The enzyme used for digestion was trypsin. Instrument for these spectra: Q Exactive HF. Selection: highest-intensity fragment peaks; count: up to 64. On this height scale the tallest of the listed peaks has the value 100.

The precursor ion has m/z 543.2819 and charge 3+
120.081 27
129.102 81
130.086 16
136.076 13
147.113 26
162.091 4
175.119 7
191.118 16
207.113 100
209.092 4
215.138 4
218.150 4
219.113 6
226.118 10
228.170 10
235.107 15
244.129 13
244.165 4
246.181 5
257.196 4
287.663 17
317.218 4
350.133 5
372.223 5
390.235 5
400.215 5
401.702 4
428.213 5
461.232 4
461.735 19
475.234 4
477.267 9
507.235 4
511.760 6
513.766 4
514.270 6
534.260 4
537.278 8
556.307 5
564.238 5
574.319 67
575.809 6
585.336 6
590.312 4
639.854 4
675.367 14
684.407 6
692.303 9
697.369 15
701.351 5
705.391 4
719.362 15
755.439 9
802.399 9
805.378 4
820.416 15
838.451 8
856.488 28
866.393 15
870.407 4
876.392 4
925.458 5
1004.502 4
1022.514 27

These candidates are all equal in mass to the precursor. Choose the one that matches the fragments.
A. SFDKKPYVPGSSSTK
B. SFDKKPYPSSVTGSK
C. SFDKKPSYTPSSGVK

C, peptide SFDKKPSYTPSSGVK. Matched b and y ions per candidate: 9 for A, 9 for B and 15 for C.

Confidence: almost certain, 99%
Annotated peaks:
Imm-F	120.081
y1-H2O	129.102
y1-NH3	130.086
Imm-Y	136.076
y1	147.113
a2	207.113
y2-H2O	228.170
b2	235.107
DK internal	244.129
y2	246.181
KK internal	257.196
y6++	287.663
b3	350.133
y4-H2O	372.223
y4	390.235
PSSGV internal	428.213
y5	477.267
y10++	511.760
y14+++	514.270
p-H2O+++	537.278
y6-H2O	556.307
y6	574.319
y11++	575.809
y12++	639.854
y7	675.367
y13++	697.369
y8-H2O	820.416
y9	925.458
y10-H2O	1004.502
y10	1022.514